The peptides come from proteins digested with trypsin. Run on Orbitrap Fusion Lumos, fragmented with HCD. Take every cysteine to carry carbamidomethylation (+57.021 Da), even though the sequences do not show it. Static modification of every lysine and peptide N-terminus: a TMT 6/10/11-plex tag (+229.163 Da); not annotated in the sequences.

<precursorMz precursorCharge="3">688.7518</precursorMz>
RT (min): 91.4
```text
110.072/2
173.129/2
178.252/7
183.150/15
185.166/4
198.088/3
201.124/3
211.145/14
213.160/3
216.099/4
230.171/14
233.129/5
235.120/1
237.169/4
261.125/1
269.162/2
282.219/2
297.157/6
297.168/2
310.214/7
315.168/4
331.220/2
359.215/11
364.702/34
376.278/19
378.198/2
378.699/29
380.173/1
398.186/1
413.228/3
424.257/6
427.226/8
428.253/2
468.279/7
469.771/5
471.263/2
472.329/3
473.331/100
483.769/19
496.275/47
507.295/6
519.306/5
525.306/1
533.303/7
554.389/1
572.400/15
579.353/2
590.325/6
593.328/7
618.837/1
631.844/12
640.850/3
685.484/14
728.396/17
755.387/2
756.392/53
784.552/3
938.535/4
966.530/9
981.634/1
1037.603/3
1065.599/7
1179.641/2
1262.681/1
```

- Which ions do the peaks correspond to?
  376.28 (y1 +K), 473.33 (y2 +P), 237.17 (y2(2+)), 572.40 (y3 +V), 685.48 (y4 +I), 784.55 (y5 +V), 359.22 (b1 +E), 496.28 (b2 +H), 593.33 (b3 +P), 297.17 (b3(2+)), 756.39 (b4 +Y), 378.70 (b4(2+)), 427.23 (b5(2+) +P), 966.53 (b6 +L), 483.77 (b6(2+)), 1065.60 (b7 +V), 533.30 (b7(2+)), 1179.64 (b8 +N), 590.33 (b8(2+)), 640.85 (b9(2+) +T), 554.39 (y3-H2O), 981.63 (y7-H2O), 1262.68 (b9-H2O), 631.84 (b9-H2O(2+)), 331.22 (a1), 468.28 (a2), 728.40 (a4), 938.54 (a6), 1037.60 (a7), 173.13 (int TV-CO), 183.15 (int PL-CO), 185.17 (int LV-CO), 198.09 (int NT-H2O), 201.12 (int TV), 211.15 (int PL), 213.16 (int LV), 216.10 (int NT), 233.13 (int PY-CO), 235.12 (int HP), 261.13 (int PY), 297.16 (int VNT-H2O), 310.21 (int PLV), 315.17 (int VNT), 398.19 (int HPY), 424.26 (int PLVN), 428.25 (int LVNT), 471.26 (int PYPL), 525.31 (int PLVNT), 110.07 (H immonium), 230.17 (whole tag)

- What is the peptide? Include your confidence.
    EHPYPLVNTVIVPK (confident)

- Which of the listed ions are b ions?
  b1, b2, b3, b4, b5, b6, b7, b8 and b9.

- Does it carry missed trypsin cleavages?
  Missed cleavages: none.

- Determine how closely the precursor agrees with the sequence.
  The error is +7.3 ppm relative to the theoretical m/z of 688.7468.

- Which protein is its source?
  DEAD/DEAH box helicase domain protein (Dhaf_1595, B8FPB9), residues 376 to 389.